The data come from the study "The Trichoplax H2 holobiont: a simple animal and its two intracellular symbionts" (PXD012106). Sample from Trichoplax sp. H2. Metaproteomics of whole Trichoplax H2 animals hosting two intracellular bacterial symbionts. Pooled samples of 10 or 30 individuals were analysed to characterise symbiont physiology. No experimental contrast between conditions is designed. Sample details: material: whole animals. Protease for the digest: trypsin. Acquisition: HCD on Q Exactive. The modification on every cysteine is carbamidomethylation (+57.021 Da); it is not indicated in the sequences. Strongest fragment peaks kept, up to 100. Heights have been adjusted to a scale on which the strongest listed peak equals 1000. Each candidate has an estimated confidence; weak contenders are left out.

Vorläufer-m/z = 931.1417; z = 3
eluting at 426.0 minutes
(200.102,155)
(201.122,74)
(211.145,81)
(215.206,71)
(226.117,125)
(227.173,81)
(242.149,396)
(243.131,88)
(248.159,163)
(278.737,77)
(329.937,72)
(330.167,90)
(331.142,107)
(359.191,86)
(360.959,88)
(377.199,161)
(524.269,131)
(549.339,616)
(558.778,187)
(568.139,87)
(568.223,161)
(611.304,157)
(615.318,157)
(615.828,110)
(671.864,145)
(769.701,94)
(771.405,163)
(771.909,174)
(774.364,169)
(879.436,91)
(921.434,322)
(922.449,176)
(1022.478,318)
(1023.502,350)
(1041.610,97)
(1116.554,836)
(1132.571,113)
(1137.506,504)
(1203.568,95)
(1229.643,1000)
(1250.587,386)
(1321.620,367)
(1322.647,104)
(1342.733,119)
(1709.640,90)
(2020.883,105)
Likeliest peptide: LPLPQPPDEELLQALDTFYSFETK, probability 0.99
Error: +1.0 ppm; Matched intensity: 70%; Bond coverage: 15 of 23; Protein match: G-patch domain-containing protein (TRIADDRAFT_64054, B3S1F5); Stretches of unproven order: L1-P2, L3-Q5, P6-E10, T23-K24
What each peak is:
int QA: 200.102
b2: 211.145
int PQ: 226.117
int LL: 227.173
int LQ: 242.149
int EL: 243.131
y2: 248.159
int LDT: 330.167
y3-H2O: 359.191
y3: 377.199
y4: 524.269
b5: 549.339
int PPDEE: 568.223
y5: 611.304
y6: 774.364
y7: 921.434
y8: 1022.478
b10: 1116.554
y9: 1137.506
b11: 1229.643
y10: 1250.587
y11: 1321.620
b12: 1342.733